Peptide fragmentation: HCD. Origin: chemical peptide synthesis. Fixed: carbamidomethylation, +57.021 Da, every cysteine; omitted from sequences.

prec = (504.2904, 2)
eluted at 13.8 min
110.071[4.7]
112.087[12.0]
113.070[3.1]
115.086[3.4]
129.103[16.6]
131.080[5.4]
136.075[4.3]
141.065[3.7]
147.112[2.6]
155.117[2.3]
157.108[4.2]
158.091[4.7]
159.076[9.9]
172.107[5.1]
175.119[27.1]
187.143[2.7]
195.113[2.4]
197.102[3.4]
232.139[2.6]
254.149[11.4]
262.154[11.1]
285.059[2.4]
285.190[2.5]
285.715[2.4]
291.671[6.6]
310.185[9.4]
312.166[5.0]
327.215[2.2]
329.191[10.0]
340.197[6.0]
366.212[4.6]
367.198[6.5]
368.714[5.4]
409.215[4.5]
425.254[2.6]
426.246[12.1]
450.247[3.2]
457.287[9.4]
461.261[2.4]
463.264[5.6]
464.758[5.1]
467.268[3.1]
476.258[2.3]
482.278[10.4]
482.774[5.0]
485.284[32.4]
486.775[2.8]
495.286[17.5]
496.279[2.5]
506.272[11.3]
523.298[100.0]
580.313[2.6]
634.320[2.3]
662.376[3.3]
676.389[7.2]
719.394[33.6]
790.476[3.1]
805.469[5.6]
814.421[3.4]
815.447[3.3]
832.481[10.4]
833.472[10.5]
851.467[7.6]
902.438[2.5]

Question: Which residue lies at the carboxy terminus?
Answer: R (arginine).

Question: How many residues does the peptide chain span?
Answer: The peptide has 10 residues.

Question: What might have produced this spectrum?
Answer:
#1 GTLGRPPPGR (high)

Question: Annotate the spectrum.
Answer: 175.12 y1+ | 232.14 y2+ | 329.19 y3+ | 426.25 y4+ | 523.30 y5+ | 262.15 y5++ | 368.71 y7++ | 425.25 y8++ | 159.08 b2+ | 485.28 b5+ | 291.67 b6++ | 340.20 b7++ | 833.47 b9+ | 157.11 y1-H2O+ | 158.09 y1-NH3+ | 312.17 y3-NH3+ | 409.22 y4-NH3+ | 506.27 y5-NH3+ | 662.38 y6-NH3+ | 719.39 y7-NH3+ | 832.48 y8-NH3+ | 141.07 b2-H2O+ | 254.15 b3-H2O+ | 467.27 b5-H2O+ | 815.45 b9-H2O+ | 131.08 a2+ | 457.29 a5+ | 805.47 a9+ | 495.29 precursor-H2O++ | 195.11 int. PP | 327.22 int. LGR | 112.09 imm(R-NH3)